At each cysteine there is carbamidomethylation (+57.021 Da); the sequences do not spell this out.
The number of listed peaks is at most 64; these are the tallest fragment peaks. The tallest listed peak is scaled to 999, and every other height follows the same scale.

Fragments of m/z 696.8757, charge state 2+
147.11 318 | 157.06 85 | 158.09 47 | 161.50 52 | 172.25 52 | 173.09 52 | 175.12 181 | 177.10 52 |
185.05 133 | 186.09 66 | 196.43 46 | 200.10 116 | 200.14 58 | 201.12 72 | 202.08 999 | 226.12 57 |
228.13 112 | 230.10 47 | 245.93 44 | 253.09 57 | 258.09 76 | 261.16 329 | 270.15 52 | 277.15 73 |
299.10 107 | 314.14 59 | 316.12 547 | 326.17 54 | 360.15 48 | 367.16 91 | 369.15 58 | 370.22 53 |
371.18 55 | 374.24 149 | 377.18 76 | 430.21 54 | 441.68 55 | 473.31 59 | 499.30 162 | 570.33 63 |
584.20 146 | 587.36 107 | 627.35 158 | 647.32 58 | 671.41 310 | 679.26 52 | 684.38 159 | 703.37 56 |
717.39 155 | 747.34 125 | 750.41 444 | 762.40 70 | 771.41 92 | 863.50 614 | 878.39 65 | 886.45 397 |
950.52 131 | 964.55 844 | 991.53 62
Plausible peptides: {"SNNLTLYNVLNK": "99%"}
Formula: C61H101N17O20; Calculated mass: 1391.7409 Da; Precursor mass error: -2.9 ppm; Intensity explained: 56%; Bonds covered: 10 of 11; Organism: Caenorhabditis elegans; Residues the ladder does not order: S1-N2
Peaks accounted for: 147.11 (y1), 261.16 (y2), 374.24 (y3), 473.31 (y4), 587.36 (y5), 750.41 (y6), 863.50 (y7), 964.55 (y8), 202.08 (b2), 316.12 (b3), 185.05 (b2-NH3), 299.10 (b3-NH3), 200.14 (NL-CO internal), 228.13 (NL internal), 277.15 (LY internal), 377.18 (YNV internal)

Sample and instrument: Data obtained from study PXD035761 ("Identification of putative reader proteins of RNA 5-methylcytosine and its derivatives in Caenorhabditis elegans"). Sampled organism(s): Caenorhabditis elegans. The digesting enzyme was trypsin. The mass spectrometer used for acquisition was Q Exactive. Fragment peaks have been charge-reduced to 1+ wherever their charge could be determined.